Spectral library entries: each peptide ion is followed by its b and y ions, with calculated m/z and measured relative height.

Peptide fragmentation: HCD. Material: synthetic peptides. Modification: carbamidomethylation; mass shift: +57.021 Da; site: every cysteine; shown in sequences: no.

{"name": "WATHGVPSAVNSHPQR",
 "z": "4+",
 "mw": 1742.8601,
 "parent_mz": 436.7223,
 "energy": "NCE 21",
 "msms": [[277.130, 3, "b5++"], [312.664, 27, "y5++"], [326.664, 15, "b6++"], [364.856, 100, "y10+++"], [369.686, 3, "y6++"], [375.190, 1, "b7++"], [400.230, 10, "y3+"], [419.220, 6, "y7++"], [454.738, 10, "y8++"], [462.573, 4, "y13+++"], [496.255, 10, "y14+++"], [498.254, 17, "y9++"], [503.759, 2, "b10++"], [519.934, 27, "y15+++"], [546.781, 99, "y10++"], [553.252, 5, "b5+"], [604.296, 2, "b12++"], [624.321, 5, "y5+"], [624.826, 3, "y12++"], [652.320, 16, "b6+"], [738.364, 3, "y6+"]]}

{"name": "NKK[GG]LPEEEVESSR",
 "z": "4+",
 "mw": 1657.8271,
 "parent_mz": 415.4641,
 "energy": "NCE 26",
 "msms": [[175.095, 5, "y3++"], [175.119, 9, "y1+"], [239.616, 1, "y4++"], [243.145, 5, "b2+"], [262.151, 15, "y2+"], [289.151, 2, "y5++"], [299.687, 5, "b4++"], [349.183, 100, "y3+"], [361.521, 1, "b8+++"], [412.735, 6, "b6++"], [477.256, 18, "b7++"], [478.226, 70, "y4+"], [531.241, 10, "y9++"], [541.777, 68, "b8++"], [577.294, 17, "y5+"], [591.312, 21, "b9++"], [598.367, 20, "b4+"], [655.833, 1, "b10++"], [706.337, 2, "y6+"], [824.462, 3, "b6+"], [835.379, 3, "y7+"], [953.505, 3, "b7+"], [964.422, 2, "y8+"], [1082.548, 6, "b8+"]]}

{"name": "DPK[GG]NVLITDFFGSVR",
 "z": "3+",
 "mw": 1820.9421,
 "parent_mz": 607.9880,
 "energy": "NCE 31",
 "msms": [[175.119, 6, "y1+"], [213.087, 1, "b2+"], [274.187, 3, "y2+"], [283.158, 4, "y5++"], [334.672, 4, "b5++"], [356.692, 4, "y6++"], [361.219, 8, "y3+"], [391.214, 14, "b6++"], [418.241, 76, "y4+"], [447.756, 8, "b7++"], [455.225, 8, "b3+"], [464.730, 3, "y8++"], [498.280, 8, "b8++"], [521.272, 1, "y9++"], [555.793, 6, "b9++"], [565.309, 88, "y5+"], [629.327, 2, "b10++"], [668.336, 38, "b5+"], [712.378, 68, "y6+"], [781.420, 80, "b6+"], [827.405, 61, "y7+"], [894.504, 24, "b7+"], [928.452, 100, "y8+"], [995.552, 4, "b8+"], [1041.536, 34, "y9+"], [1110.579, 10, "b9+"], [1257.647, 4, "b10+"]]}

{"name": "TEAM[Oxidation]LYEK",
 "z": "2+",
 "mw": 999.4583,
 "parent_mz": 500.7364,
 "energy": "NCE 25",
 "msms": [[147.113, 5, "y1+"], [231.098, 46, "b2+"], [276.155, 5, "y2+"], [302.135, 5, "b3+"], [385.691, 3, "y6++"], [439.219, 6, "y3+"], [449.170, 3, "b4+"], [552.303, 8, "y4+"], [562.254, 2, "b5+"], [699.338, 11, "y5+"], [770.375, 100, "y6+"], [854.360, 1, "b7+"], [899.418, 13, "y7+"]]}

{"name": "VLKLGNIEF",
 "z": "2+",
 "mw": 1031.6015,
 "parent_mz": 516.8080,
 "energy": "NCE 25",
 "msms": [[166.086, 86, "y1+"], [213.160, 42, "b2+"], [295.129, 16, "y2+"], [341.255, 5, "b3+"], [369.747, 11, "b7++"], [408.213, 4, "y3+"], [434.269, 36, "b8++"], [454.339, 8, "b4+"], [467.274, 3, "y8++"], [511.360, 4, "b5+"], [522.256, 1, "y4+"], [579.277, 2, "y5+"], [625.403, 23, "b6+"], [692.361, 13, "y6+"], [738.487, 55, "b7+"], [820.456, 100, "y7+"], [867.530, 59, "b8+"], [933.540, 26, "y8+"]]}

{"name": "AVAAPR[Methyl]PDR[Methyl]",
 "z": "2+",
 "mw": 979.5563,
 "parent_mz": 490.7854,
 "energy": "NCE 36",
 "msms": [[171.113, 83, "b2+"], [189.135, 97, "y1+"], [242.150, 100, "b3+"], [313.187, 9, "b4+"], [334.696, 13, "y5++"], [370.214, 10, "y6++"], [401.214, 28, "y3+"], [405.733, 13, "y7++"], [455.267, 10, "y8++"], [580.357, 3, "b6+"], [668.384, 2, "y5+"], [792.436, 51, "b8+"], [810.458, 20, "y7+"]]}